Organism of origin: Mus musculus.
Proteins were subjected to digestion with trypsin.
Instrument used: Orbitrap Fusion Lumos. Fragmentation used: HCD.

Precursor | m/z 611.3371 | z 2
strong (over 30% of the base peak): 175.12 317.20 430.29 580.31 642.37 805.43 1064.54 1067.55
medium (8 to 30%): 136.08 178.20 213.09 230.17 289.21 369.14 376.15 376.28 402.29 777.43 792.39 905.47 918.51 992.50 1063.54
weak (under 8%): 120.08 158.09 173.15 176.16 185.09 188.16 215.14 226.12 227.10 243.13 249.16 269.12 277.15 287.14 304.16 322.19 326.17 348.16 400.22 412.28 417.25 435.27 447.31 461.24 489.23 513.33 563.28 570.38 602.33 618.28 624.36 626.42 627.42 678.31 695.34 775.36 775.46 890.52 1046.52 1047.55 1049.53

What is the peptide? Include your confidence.
[+229.1629]-SLPDYLER [0.99]

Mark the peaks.
136.08 is immonium Y | 158.09 is y1-NH3+ | 175.12 is y1+ | 185.09 is internal-PD-CO | 213.09 is internal-PD | 215.14 is internal-LE-CO | 230.17 is intact tag | 243.13 is internal-LE | 249.16 is internal-YL-CO | 277.15 is internal-YL | 287.14 is y2-NH3+ | 289.21 is a1+ | 304.16 is y2+ | 317.20 is b1+ | 326.17 is internal-LPD | 376.15 is internal-PDY | 400.22 is y3-NH3+ | 402.29 is a2+ | 412.28 is b2-H2O+ | 417.25 is y3+ | 430.29 is b2+ | 489.23 is internal-LPDY | 563.28 is y4-NH3+ | 580.31 is y4+ | 602.33 is precursor-H2O++ | 618.28 is internal-PDYLE | 624.36 is b4-H2O+ | 642.37 is b4+ | 678.31 is y5-NH3+ | 695.34 is y5+ | 775.36 is y6-NH3+ | 777.43 is a5+ | 792.39 is y6+ | 805.43 is b5+ | 890.52 is a6+ | 905.47 is y7+ | 918.51 is b6+ | 1047.55 is b7+

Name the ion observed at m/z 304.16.
m/z 304.16: y2+, the last 2 residues (ER), charge 1+.

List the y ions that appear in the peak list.
y1, y2, y3, y4, y5, y6 and y7.

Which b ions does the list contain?
b1, b2, b4, b5, b6 and b7.

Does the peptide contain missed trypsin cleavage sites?
It has none.